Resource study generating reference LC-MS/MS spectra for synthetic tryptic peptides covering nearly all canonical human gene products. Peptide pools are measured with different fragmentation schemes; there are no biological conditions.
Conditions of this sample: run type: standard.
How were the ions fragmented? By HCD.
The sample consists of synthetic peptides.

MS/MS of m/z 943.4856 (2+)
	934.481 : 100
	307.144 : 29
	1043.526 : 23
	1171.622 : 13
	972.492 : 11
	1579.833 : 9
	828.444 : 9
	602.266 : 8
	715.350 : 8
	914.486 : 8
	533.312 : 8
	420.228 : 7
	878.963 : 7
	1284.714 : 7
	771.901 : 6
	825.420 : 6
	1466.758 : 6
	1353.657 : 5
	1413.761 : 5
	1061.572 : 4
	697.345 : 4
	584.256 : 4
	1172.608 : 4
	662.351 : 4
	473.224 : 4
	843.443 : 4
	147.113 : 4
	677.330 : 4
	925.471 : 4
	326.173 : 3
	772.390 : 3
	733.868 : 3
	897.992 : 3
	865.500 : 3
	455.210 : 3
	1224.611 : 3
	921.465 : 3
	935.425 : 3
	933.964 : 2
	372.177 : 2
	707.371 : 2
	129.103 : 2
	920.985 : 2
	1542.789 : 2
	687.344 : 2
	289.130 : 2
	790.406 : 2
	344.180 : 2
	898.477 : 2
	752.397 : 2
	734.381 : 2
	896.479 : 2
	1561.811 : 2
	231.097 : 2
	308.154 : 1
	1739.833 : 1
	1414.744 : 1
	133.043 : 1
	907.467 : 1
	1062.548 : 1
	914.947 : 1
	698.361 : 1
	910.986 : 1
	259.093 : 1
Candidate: ETLEELKAFYELIC(cam)K 0.99
Modifications: carbamidomethylation on C14; Molecular formula: C86H136N18O27S; Mass error: +1.2 ppm; Precursor neutral mass: 1884.957 Da; Order not shown by the fragments: none
Interpreted peaks:
129.10,y(1)-H2O
133.04,immonium C(cam)
147.11,y(1)
231.10,b(2)
259.09,EE internal
289.13,y(2)-H2O
307.14,y(2)
326.17,b(3)-H2O
344.18,b(3)
372.18,LEE internal
420.23,y(3)
455.21,b(4)-H2O
473.22,b(4)
533.31,y(4)
584.26,b(5)-H2O
602.27,b(5)
662.35,y(5)
677.33,b(11)^2
697.35,b(6)-H2O
698.36,y(11)-H2O^2
707.37,y(11)^2
715.35,b(6)
733.87,b(12)^2
771.90,y(12)^2
790.41,b(13)^2
825.42,y(6)
828.44,y(13)^2
843.44,b(7)
878.96,y(14)^2
896.48,b(8)-H2O
914.49,b(8)
934.48,parent-H2O^2
972.49,y(7)
1043.53,y(8)
1061.57,b(9)
1171.62,y(9)
1224.61,b(10)
1284.71,y(10)
1353.66,b(11)
1413.76,y(11)
1466.76,b(12)
1542.79,y(12)
1561.81,b(13)-H2O
1579.83,b(13)
1739.83,b(14)